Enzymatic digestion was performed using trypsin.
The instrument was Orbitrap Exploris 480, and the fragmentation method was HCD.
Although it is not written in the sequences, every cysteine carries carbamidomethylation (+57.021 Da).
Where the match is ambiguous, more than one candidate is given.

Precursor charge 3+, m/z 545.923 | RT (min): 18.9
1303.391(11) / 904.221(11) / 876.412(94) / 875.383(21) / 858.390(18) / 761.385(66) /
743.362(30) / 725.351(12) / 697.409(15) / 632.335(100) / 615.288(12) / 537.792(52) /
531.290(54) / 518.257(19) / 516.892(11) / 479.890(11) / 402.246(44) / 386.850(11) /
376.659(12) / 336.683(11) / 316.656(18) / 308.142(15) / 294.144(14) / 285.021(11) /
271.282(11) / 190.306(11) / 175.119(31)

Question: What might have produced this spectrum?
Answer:
1. KTSSNNQDETENLR (0.99)

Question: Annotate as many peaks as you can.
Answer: 175.119 [y(1)]; 308.142 [b(6)-NH3^2]; 316.656 [b(6)^2]; 402.246 [y(3)]; 518.257 [b(5)]; 531.290 [y(4)]; 632.335 [y(5)]; 743.362 [y(6)-H2O]; 761.385 [y(6)]; 858.390 [y(7)-H2O]; 875.383 [b(8)]; 876.412 [y(7)]

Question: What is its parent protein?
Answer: Vitellogenin (RvY_01073-1, A0A1D1UL42, Ramazzottius varieornatus), residues 595 to 608.

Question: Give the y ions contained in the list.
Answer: y1, y3, y4, y5, y6 and y7.

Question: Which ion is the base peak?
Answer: The annotation at m/z 632.335 is y(5), which stands for the last 5 residues (TENLR), charge 1+.

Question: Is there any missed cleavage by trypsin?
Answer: Yes, 1: after K1.